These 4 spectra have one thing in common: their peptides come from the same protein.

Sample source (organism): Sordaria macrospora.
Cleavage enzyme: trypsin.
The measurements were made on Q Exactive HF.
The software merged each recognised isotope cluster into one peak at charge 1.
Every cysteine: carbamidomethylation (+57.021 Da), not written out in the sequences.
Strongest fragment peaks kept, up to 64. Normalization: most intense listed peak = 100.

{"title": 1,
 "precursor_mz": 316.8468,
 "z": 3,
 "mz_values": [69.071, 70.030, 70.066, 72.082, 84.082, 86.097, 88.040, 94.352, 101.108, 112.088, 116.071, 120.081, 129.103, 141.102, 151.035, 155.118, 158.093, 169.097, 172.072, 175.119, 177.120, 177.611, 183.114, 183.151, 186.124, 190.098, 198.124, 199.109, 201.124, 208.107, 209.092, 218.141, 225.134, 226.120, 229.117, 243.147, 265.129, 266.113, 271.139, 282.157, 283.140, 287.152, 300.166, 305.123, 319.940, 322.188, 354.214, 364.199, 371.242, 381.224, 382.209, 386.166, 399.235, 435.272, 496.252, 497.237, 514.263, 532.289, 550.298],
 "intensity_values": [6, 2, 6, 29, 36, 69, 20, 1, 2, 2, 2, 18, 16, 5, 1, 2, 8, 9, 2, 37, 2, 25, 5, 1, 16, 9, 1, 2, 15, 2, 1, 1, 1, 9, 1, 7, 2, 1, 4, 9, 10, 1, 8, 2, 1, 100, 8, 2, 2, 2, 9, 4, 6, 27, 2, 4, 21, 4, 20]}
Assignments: 175.119 [y1 +R]; 322.188 [y2 +F]; 435.272 [y3 +I]; 218.141 [y3^2]; 550.298 [y4 +D]; 243.147 [b2 +KN]; 300.166 [b3 +G]; 399.235 [b4 +V]; 514.263 [b5 +D]; 158.093 [y1-NH3]; 532.289 [y4-H2O]; 225.134 [b2-H2O]; 226.120 [b2-NH3]; 282.157 [b3-H2O]; 283.140 [b3-NH3]; 381.224 [b4-H2O]; 382.209 [b4-NH3]; 496.252 [b5-H2O]; 497.237 [b5-NH3]; 101.108 [a1]; 371.242 [a4]; 172.072 [internal NG]; 201.124 [internal DI-CO]; 229.117 [internal DI]; 271.139 [internal NGV]; 386.166 [internal NGVD]; 72.082 [immonium V]; 84.082 [immonium K-NH3]; 86.097 [immonium L/I]; 88.040 [immonium D]; 112.088 [immonium R-NH3]; 120.081 [immonium F]
Leading candidate: KNGVDIFR
ID confidence: very high, 99%

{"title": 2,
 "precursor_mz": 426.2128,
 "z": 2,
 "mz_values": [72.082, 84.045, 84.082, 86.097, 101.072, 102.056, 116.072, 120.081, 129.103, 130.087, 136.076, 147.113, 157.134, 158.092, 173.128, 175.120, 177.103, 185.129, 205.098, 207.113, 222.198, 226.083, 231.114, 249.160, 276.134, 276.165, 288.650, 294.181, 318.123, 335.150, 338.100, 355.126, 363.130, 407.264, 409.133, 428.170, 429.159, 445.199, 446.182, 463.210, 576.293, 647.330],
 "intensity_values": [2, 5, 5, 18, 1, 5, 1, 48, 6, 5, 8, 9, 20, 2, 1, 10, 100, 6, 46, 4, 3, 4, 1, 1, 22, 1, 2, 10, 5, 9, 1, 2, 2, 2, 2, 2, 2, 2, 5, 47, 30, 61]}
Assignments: 175.120 [y1 +R]; 335.150 [y2 +C]; 463.210 [y3 +Q]; 576.293 [y4 +I]; 288.650 [y4^2]; 647.330 [y5 +A]; 205.098 [b2 +GF]; 276.134 [b3 +A]; 158.092 [y1-NH3]; 318.123 [y2-NH3]; 445.199 [y3-H2O]; 446.182 [y3-NH3]; 177.103 [a2]; 157.134 [internal AI-CO]; 185.129 [internal AI]; 84.045 [immonium Q-NH3]; 86.097 [immonium L/I]; 101.072 [immonium Q]; 120.081 [immonium F]
Leading candidate: GFAIQCR
ID confidence: very high, 99%

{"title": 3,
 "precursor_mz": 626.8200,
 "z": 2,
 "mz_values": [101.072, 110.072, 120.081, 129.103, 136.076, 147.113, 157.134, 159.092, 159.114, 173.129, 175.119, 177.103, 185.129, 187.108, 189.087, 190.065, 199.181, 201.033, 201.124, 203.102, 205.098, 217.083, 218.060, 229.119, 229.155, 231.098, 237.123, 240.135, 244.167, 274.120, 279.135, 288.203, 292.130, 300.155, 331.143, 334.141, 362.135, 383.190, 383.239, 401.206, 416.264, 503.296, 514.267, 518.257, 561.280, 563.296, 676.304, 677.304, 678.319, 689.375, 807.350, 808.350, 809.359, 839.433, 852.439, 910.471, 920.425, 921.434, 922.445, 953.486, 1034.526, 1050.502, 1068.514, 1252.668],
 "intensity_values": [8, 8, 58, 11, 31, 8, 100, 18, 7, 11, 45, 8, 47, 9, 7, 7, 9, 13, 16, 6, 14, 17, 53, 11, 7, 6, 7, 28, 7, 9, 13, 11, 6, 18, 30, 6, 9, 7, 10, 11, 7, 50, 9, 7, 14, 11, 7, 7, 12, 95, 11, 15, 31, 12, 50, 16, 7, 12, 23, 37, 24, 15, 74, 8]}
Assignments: 175.119 [y1 +R]; 288.203 [y2 +L]; 416.264 [y3 +Q]; 503.296 [y4 +S]; 689.375 [y5 +W]; 852.439 [y6 +Y]; 953.486 [y7 +T]; 1068.514 [y8 +D]; 185.129 [b2 +AL]; 300.155 [b3 +D]; 401.206 [b4 +T]; 1050.502 [y8-H2O]; 383.190 [b4-H2O]; 157.134 [a2]; 189.087 [internal DT-CO]; 201.124 [internal LD-CO]; 217.083 [internal DT]; 229.119 [internal LD]; 274.120 [internal WS]; 101.072 [immonium Q]; 136.076 [immonium Y]; 159.092 [immonium W]
Leading candidate: ALDTYWSQLR
ID confidence: very high, 99%

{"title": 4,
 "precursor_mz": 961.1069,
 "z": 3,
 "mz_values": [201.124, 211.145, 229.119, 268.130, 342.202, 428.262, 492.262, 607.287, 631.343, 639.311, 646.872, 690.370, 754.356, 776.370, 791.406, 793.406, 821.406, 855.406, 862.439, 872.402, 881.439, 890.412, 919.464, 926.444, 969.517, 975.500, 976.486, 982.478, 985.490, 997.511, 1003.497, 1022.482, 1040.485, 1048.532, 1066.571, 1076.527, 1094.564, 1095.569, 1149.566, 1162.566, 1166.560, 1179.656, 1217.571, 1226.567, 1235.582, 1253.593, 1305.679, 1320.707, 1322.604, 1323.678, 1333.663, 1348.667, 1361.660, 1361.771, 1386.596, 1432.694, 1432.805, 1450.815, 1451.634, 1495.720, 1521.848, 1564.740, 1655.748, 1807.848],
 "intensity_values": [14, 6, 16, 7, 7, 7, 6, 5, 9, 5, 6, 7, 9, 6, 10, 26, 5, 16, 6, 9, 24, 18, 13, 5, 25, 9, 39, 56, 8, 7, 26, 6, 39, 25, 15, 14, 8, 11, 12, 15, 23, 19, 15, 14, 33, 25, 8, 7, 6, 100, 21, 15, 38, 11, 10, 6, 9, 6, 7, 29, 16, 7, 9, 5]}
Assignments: 492.262 [y4]; 607.287 [y5 +D]; 754.356 [y6 +F]; 855.406 [y7 +T]; 926.444 [y8 +A]; 1040.485 [y10 +GG]; 1226.567 [y11 +W]; 1386.596 [y12 +C]; 639.311 [b6]; 776.370 [b7 +H]; 890.412 [b8 +N]; 1003.497 [b9 +L]; 1166.560 [b10 +Y]; 1253.593 [b11 +S]; 1495.720 [b13 +LE]; 1655.748 [b14 +C]; 428.262 [y4-CH4SO]; 791.406 [y7-CH4SO]; 862.439 [y8-CH4SO]; 919.464 [y9-CH4SO]; 976.486 [y10-CH4SO]; 1022.482 [y10-H2O]; 1162.566 [y11-CH4SO]; 1322.604 [y12-CH4SO]; 1451.634 [y13-CH4SO]; 872.402 [b8-H2O]; 985.490 [b9-H2O]; 1235.582 [b11-H2O]; 1348.667 [b12-H2O]; 975.500 [a9]
Leading candidate: ETSHALHNLYSLECWGGATFDVAM(ox)R
ID confidence: very high, 99%

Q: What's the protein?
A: Pyruvate carboxylase (SMACR_05967, A0A8S8ZUM7).

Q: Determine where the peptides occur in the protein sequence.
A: GFAIQCR (358-364), ETSHALHNLYSLECWGGATFDVAMR (566-590), KNGVDIFR (641-648), ALDTYWSQLR (805-814).

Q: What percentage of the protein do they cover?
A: The peptides include 50 of the 1153 residues of the protein (4%).